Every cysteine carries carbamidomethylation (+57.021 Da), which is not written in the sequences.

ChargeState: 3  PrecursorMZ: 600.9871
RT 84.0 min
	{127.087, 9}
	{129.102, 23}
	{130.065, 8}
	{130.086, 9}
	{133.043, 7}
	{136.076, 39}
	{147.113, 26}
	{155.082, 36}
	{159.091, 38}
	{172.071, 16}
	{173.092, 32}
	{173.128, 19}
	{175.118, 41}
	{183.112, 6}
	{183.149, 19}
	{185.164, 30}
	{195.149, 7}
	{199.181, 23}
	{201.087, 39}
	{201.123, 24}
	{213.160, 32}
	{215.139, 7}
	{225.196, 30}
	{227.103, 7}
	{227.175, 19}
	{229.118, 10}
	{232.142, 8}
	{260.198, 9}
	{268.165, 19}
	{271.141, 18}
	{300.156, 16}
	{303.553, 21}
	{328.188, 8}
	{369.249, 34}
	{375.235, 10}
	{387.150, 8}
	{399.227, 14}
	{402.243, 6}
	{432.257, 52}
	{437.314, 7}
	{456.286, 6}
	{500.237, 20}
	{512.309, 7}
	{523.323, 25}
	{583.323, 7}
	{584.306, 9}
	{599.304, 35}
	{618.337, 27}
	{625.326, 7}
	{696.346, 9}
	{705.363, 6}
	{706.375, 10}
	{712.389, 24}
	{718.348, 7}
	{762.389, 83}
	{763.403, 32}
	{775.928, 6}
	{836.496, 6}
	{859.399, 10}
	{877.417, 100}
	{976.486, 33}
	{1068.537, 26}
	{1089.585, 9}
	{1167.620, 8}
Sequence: AEADIVLLVDGSWSIGR
P(correct): 0.99
Competing matches: none
Formula: C80H129N21O26 | Precursor mass error: -1.3 ppm | Intensity explained: 58% | Source protein: Collagen alpha-1(XII) chain (COL12A1, Q99715) | Observed mass: 1799.939 Da | Residues whose order the peaks leave open: A1-E2, A3-D4, S14-I15
Fragment assignments:
* 877.417 = y8
* 762.389 = y7
* 432.257 = y4
* 175.118 = y1
* 201.087 = b2
* 159.091 = imm(W)
* 599.304 = b6
* 976.486 = y9
* 173.092 = a2
* 213.160 = int IV
* 185.164 = int IV-CO
* 618.337 = y5
* 201.123 = int SI
* 712.389 = b7
* 199.181 = int LL-CO
* 500.237 = b5
* 173.128 = int SI-CO
* 227.175 = int LL
* 300.156 = int ADI
* 399.227 = int ADIV
* 229.118 = int DI
* 859.399 = y8-H2O
* 232.142 = y2
* 387.150 = b4
* 328.188 = int DIV
* 183.112 = int SI-H2O
* 705.363 = y6

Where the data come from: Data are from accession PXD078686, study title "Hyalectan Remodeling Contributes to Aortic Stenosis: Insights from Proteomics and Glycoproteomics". This one is from Homo sapiens. Peptides were generated by digestion with trypsin. Instrument: Q Exactive HF (fragmentation by HCD).